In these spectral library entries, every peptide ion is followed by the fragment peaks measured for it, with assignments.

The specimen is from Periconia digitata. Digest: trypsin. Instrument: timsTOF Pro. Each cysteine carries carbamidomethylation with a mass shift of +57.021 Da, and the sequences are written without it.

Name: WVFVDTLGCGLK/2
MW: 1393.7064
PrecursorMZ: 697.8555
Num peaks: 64
113.196 1
173.381 2
247.138 2
258.158 9 a2
260.165 1
286.152 2 b2
314.207 2
350.136 2
360.200 1
388.198 2
401.238 2
416.192 3
428.225 1
433.219 11 b3
480.209 1
504.290 3
517.310 2
532.287 5 b4
534.270 5 y5
546.792 2
553.757 2
555.793 1
574.784 2
600.339 2
621.320 2
630.286 2
647.356 9 y6
666.853 1
689.357 8 p-NH3²⁺
714.384 2
717.335 2
731.338 1
747.425 2
748.402 17 y7
751.338 2
764.367 1
781.371 1
798.380 1
815.445 1
845.393 2
861.439 2 b7
863.423 49 y8
892.422 2
931.439 1
946.444 1
950.520 1
956.439 1
962.493 38 y9
966.507 2
969.565 1
972.475 1
993.447 1
1013.462 3
1036.454 2
1084.534 1
1088.596 2
1109.562 100 y10
1110.317 2
1111.688 1
1166.776 1
1208.633 12 y11
1210.626 1
1378.675 15
1394.711 19 p
Assignment confidence: 99%

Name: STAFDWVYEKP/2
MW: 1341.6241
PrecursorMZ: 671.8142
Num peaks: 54
242.028 2
242.106 10
244.163 7 y2
260.134 13
379.194 7
407.268 5
449.187 9
477.186 10
505.208 8
508.223 2
522.219 19 b5
531.207 10
536.279 25 y4
549.248 10
561.222 11
564.234 3
591.240 9
602.246 7
604.242 2
619.300 12 y10-H2O²⁺
621.280 10
635.339 5 y5
639.852 13
662.812 24 p-H2O²⁺
664.329 6
673.797 2
678.034 1
687.280 11
689.358 7
703.438 10
746.334 4
771.345 9
784.245 1
807.364 17 b7
812.358 9
816.121 6
821.412 25 y6
833.424 4
840.357 10
853.331 8
857.452 6
862.282 9
936.443 25 y7
982.394 7
1013.437 9
1016.589 6
1051.246 1
1062.581 6
1084.508 12
1106.129 1
1154.521 18
1155.557 1
1155.878 1
1343.544 100
Assignment confidence: 99%

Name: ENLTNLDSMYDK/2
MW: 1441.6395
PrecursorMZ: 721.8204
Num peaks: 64
226.076 4 b2-H2O
262.134 4 y2
311.173 7
339.162 4 b3-H2O
422.198 8
425.199 8 y3
440.208 7 b4-H2O
468.728 3
475.172 5
489.191 4
493.209 3 y8²⁺
521.178 5
536.222 3
537.223 6
551.268 4
554.241 6
556.239 16 y4
570.299 4
572.724 4
591.278 7 y10-H2O²⁺
602.310 8
613.253 4
618.346 3
630.778 5
638.337 4
643.271 25 y5
648.268 3
654.322 4
667.333 17 b6-H2O
685.340 6 b6
695.281 8
701.805 4
703.806 12
707.267 3
757.405 4
758.296 73 y6
760.291 4
859.433 6
871.377 53 y7
877.454 3
880.392 3
892.426 3
935.445 6
968.406 12 y8-NH3
982.418 6
984.402 3
985.132 5
985.415 84 y8
989.508 6
1039.488 5
1068.468 4 y9-H2O
1086.468 73 y9
1097.482 5
1118.547 4
1171.561 9
1181.534 3 y10-H2O
1199.546 48 y10
1203.641 5
1324.571 11
1337.642 8
1407.607 45
1424.623 13
1426.699 32
1443.691 100
Assignment confidence: 99%

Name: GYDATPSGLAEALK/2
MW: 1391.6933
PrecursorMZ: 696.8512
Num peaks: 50
279.096 2 int(YD)
311.100 1
336.114 7 b3
350.131 3 int(YDA)
355.194 1 int(PSGL)
395.623 1
401.231 1
407.150 4 b4
443.249 7 y9²⁺
444.971 1
445.176 2
459.224 1
463.178 7
480.203 4 a5
490.191 5 b5-H2O
493.766 1 y10²⁺
508.198 9 b5
520.286 1 y11-H2O²⁺
531.313 4 y5
555.271 2 int(PSGLAE)
561.285 1
579.339 1
587.234 2 b6-H2O
593.334 2
597.332 1
604.242 1
608.277 1
626.303 3
642.314 1
682.334 1
701.414 4 y7
721.383 1
739.416 2
788.448 8 y8
799.428 1
868.484 3 y9-NH3
885.499 100 y9
887.507 3
888.316 1
911.483 2
931.487 1
967.505 4
986.549 24 y10
1027.493 2
1039.577 2 y11-H2O
1057.588 7 y11
1154.607 5 y12-H2O
1172.598 5 y12
1374.666 19
1393.700 4
Assignment confidence: 99%

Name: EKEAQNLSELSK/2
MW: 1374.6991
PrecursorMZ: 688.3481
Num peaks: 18
387.182 2 b3
476.267 2 y4
563.297 3 y5
568.267 1 b5-H2O
571.786 1 b10²⁺
586.276 1 b5
623.824 2 y11²⁺
676.382 3 y6
700.323 1 b6
790.421 3 y7
813.405 2 b7
918.479 4 y8
989.524 7 y9
1030.491 1
1118.561 9 y10
1340.655 3
1357.677 23
1375.694 100 p
Assignment confidence: 99%